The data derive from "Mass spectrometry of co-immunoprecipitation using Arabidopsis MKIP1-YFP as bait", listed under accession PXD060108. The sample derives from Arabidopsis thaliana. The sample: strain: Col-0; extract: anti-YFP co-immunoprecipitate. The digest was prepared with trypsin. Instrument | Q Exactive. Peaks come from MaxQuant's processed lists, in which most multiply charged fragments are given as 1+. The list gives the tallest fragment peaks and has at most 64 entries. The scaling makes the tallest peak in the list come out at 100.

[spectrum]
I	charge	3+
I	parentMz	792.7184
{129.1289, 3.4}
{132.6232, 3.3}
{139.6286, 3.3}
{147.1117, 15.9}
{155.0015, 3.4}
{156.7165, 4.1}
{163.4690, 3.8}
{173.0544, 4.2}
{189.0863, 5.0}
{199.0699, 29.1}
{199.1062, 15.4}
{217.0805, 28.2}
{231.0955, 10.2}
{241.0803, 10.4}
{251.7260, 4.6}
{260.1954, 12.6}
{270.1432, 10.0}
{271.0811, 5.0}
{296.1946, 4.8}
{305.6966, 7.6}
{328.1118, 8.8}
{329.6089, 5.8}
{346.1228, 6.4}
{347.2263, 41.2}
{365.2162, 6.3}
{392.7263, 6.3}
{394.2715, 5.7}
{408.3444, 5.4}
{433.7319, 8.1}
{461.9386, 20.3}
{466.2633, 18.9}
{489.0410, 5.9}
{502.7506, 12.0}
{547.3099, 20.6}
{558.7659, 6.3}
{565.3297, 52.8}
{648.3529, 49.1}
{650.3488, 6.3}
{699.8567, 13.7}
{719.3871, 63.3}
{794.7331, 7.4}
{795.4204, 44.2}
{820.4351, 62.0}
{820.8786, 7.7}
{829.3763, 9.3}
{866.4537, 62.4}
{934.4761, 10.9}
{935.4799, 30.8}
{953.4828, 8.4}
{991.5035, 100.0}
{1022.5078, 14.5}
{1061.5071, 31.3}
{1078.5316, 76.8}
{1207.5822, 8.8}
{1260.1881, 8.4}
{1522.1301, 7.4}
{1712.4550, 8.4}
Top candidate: TPAPVVTEASSEESGNTATAESIK, probability 0.98
Formula: C98H162N26O42
Monoisotopic mass: 2375.1340 Da
Precursor error: -0.3 ppm
Annotation: 991.50: y10; 1078.53: y11; 719.39: y7; 866.45: b9; 820.44: y8; 565.33: b6; 648.35: y6; 795.42: b8; 347.23: y3; 1061.51: y11-NH3; 935.48: b10-H2O; 199.07: int. SE-H2O; 217.08: int. SE; 547.31: y5; 466.26: b5; 147.11: y1; 199.11: b2; 1022.51: b11-H2O; 260.20: y2; 934.48: y9; 231.10: int. TE; 270.14: b3; 328.11: int. SEE-H2O; 1207.58: y12; 953.48: b10; 346.12: int. SEE; 365.22: int. PAPV; 189.09: int. SE-CO; 296.19: int. PVV